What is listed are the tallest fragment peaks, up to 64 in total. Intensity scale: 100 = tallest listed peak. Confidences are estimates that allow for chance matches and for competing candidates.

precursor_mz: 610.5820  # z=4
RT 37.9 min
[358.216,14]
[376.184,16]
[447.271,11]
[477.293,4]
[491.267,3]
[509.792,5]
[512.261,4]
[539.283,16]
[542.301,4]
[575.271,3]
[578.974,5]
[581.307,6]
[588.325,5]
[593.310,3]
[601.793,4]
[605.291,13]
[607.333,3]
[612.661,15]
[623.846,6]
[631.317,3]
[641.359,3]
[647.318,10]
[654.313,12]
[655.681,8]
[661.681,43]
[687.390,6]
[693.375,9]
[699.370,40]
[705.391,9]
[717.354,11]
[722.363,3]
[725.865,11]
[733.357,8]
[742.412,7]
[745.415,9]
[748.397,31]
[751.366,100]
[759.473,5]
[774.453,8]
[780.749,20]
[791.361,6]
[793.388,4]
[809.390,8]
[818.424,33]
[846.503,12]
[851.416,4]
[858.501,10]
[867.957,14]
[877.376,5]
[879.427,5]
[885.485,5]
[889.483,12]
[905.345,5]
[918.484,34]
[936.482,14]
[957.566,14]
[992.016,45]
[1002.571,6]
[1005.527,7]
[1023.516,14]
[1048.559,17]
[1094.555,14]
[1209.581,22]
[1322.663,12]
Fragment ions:
539.28 → y5
654.31 → y6
751.37 → y7
376.18 → y7^2
936.48 → y9
1023.52 → y10
512.26 → y10^2
1094.56 → y11
1209.58 → y12
605.29 → y12^2
1322.66 → y13
725.87 → y14^2
818.42 → y15^2
867.96 → y16^2
578.97 → y16^3
918.48 → y17^2
612.66 → y17^3
992.02 → y18^2
661.68 → y18^3
1048.56 → y19^2
699.37 → y19^3
748.40 → y20^3
780.75 → y21^3
733.36 → y7-18
717.35 → y14-17^2
687.39 → b6-18
358.22 → internal PFL
Ranking:
#1 VPFLFTVK(cam)QLDASGKPDSFTGK (prob. 0.90)
Calculated monoisotopic mass: 2438.2846 Da
Precursor mass error: +5.9 ppm
Share of listed intensity explained: 71%
Bonds covered: 16 of 21
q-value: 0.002
Precursor neutral mass: 2438.299 Da

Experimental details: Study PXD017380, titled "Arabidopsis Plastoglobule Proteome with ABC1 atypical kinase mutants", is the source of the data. Sample from Arabidopsis thaliana. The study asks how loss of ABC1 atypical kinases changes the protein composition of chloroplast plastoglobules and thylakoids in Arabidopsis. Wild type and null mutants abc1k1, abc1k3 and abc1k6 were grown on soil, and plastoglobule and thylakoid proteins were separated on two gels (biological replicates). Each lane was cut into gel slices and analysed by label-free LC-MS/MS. Conditions of this sample: strain: Col-0; time: 2.5 weeks growth; medium: soil, 16 hour photoperiod. Protease: trypsin. Run on Q Exactive.